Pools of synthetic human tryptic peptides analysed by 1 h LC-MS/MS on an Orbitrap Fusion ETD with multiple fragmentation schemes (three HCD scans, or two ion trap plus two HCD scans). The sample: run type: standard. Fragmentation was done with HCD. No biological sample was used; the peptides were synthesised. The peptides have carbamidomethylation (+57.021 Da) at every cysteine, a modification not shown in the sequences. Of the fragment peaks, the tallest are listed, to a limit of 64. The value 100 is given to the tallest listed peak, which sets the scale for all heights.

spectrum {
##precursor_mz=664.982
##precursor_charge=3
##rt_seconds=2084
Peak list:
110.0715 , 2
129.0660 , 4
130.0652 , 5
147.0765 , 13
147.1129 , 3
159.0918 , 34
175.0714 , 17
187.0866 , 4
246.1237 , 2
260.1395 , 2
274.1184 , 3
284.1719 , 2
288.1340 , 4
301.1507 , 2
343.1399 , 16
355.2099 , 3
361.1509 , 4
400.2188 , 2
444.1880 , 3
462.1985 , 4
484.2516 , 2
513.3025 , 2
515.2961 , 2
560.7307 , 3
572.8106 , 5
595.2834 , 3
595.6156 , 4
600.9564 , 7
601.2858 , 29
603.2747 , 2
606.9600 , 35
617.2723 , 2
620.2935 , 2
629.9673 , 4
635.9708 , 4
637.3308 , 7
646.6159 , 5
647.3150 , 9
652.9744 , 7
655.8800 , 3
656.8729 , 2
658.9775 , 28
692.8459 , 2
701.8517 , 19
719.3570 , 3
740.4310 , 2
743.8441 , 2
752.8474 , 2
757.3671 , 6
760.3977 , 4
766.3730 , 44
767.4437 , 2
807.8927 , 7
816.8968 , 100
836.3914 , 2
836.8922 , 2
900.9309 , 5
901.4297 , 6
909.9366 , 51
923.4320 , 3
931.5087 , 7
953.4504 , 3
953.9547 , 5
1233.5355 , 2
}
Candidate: SSWTEEEDRIIYEAHK, probability 99%
Modifications: none
Elemental formula: C87H129N23O31
Theoretical neutral mass: 1991.9225 Da
Matched peaks: imm H at 110.07, a(2) at 147.08, y(1) at 147.11, imm W at 159.09, b(2) at 175.07, int. SW-CO at 246.12, int. WT-CO at 260.14, int. SW at 274.12, y(2) at 284.17, int. WT at 288.13, b(3)-H2O at 343.14, y(3) at 355.21, b(3) at 361.15, b(4)-H2O at 444.19, b(4) at 462.20, y(4) at 484.25, y(8)^2 at 515.30, b(9)^2 at 560.73, y(9)^2 at 572.81, y(14)^3 at 606.96, b(10)^2 at 617.27, y(15)^3 at 635.97, y(10)^2 at 637.33, y(5) at 647.32, precursor-H2O^3 at 658.98, y(11)-H2O^2 at 692.85, y(11)^2 at 701.85, y(12)-H2O^2 at 757.37, y(6) at 760.40, y(12)^2 at 766.37, y(13)-H2O^2 at 807.89, y(13)^2 at 816.90, y(14)-H2O^2 at 900.93, y(14)-NH3^2 at 901.43, y(14)^2 at 909.94, y(15)^2 at 953.45, y(15)^2 isotope at 953.95, b(10) at 1233.54